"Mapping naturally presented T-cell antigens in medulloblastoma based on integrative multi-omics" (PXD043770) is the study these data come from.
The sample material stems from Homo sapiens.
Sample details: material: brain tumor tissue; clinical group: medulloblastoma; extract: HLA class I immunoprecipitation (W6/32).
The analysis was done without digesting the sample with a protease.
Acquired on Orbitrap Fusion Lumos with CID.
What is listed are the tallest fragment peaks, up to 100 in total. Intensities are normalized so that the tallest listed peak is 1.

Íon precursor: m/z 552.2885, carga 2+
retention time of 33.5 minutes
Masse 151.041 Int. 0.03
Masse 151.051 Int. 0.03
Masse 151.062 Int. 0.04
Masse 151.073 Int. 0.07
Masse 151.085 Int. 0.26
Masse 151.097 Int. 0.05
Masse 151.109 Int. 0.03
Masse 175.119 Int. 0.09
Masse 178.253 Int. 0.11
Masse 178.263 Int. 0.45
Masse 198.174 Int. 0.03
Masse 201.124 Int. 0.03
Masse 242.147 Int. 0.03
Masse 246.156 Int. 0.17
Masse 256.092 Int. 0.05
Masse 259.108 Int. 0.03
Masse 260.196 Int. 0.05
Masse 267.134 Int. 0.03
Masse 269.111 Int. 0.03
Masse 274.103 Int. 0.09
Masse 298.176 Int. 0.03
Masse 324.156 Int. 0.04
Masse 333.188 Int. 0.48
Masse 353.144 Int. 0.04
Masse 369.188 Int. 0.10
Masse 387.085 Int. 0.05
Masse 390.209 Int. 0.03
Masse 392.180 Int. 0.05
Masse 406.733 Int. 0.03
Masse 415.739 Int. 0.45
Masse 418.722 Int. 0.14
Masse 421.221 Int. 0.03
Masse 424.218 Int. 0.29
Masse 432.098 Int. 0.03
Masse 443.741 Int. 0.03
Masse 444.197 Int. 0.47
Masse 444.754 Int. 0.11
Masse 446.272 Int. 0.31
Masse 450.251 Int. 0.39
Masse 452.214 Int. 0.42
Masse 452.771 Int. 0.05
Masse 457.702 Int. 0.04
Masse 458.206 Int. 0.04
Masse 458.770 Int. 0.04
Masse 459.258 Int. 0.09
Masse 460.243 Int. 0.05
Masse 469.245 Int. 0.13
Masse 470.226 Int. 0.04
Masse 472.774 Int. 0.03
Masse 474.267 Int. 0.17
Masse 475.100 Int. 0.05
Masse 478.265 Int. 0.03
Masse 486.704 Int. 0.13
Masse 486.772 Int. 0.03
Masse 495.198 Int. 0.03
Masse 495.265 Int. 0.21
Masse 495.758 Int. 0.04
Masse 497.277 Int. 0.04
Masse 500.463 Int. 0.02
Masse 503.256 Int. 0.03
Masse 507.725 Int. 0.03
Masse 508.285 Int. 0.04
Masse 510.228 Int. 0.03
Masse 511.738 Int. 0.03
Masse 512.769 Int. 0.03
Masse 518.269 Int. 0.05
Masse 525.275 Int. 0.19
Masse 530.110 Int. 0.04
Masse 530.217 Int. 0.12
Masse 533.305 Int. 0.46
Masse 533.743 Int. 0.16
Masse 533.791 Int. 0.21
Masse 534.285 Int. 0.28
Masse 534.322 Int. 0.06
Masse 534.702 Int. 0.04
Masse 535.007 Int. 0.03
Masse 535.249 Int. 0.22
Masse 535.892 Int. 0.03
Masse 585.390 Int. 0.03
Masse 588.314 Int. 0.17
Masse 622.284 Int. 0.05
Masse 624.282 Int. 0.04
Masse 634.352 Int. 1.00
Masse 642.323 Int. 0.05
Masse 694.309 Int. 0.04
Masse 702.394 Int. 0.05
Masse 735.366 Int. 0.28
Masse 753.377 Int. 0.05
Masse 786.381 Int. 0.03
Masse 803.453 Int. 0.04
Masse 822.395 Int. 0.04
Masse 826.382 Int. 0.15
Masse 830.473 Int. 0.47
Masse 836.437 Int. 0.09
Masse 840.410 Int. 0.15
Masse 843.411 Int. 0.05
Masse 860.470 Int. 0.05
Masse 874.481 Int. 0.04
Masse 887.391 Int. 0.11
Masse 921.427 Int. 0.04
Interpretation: EGSPVTSISAR
Certainty: secure, 99%
Also possible: none close
Modified residues: none
Calculated mass: 1102.5619 Da
Explained intensity: 42%
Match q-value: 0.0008
Observed mass: 1102.562 Da
Residues whose order the peaks leave open: E1-G2, P4-V5
What each peak is:
634.352  y6
333.188  y3
830.473  y8
533.305  y5
415.739  y8++
452.214  b5-H2O
450.251  y9-H2O++
446.272  y4
246.156  y2
840.410  b9-H2O
175.119  y1
459.258  y9++
274.103  b3
753.377  b8-H2O
256.092  b3-H2O
353.144  b4-H2O
470.226  b5
406.733  y8-H2O++
201.124  internal VT
298.176  internal PVT